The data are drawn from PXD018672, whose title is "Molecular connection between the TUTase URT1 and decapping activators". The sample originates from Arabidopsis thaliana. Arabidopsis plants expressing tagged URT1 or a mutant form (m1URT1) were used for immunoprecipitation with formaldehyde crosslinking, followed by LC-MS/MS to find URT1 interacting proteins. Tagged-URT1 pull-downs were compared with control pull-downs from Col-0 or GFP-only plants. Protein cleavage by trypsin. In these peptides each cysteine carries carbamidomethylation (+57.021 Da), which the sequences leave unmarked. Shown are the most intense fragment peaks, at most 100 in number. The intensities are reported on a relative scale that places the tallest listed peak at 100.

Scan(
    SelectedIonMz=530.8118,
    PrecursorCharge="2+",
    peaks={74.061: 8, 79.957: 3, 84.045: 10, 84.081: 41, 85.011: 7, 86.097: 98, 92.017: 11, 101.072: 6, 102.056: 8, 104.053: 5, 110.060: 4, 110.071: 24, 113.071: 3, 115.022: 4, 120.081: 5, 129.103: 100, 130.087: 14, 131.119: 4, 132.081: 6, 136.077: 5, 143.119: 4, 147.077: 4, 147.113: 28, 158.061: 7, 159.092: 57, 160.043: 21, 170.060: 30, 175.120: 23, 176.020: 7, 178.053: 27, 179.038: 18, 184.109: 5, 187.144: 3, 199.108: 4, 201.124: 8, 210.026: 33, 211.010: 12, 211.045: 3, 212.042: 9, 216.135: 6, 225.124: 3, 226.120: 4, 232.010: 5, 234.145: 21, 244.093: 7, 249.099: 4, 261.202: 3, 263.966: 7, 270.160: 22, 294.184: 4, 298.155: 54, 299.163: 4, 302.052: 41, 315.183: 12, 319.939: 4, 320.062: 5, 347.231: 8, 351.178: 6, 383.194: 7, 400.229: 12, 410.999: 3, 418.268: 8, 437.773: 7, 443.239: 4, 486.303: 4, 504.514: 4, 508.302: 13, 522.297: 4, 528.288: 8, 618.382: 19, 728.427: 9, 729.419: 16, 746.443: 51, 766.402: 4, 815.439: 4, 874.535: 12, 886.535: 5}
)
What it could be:
- WKQSIALSK | 99%
PTMs: none; Molecular formula: C49H81N13O13; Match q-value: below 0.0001; Precursor neutral mass: 1059.609 Da
Peak labels:
ion	m/z
y(1)-H2O	129.103
Imm-L/I	86.097
Imm-W	159.092
b(2)-NH3	298.155
y(7)	746.443
Imm-K-NH3	84.081
y(1)	147.113
y(2)	234.145
y(6)	618.382
y(7)-NH3	729.419
y(1)-NH3	130.087
y(8)	874.535
b(2)	315.183
Imm-Q-NH3	84.045
y(7)-H2O	728.427
y(4)-NH3^2+	201.124
y(4)	418.268
y(3)	347.231
y(8)^2+	437.773
Imm-Q	101.072
y(2)-H2O	216.135
b(3)	443.239
precursor-NH3^2+	522.297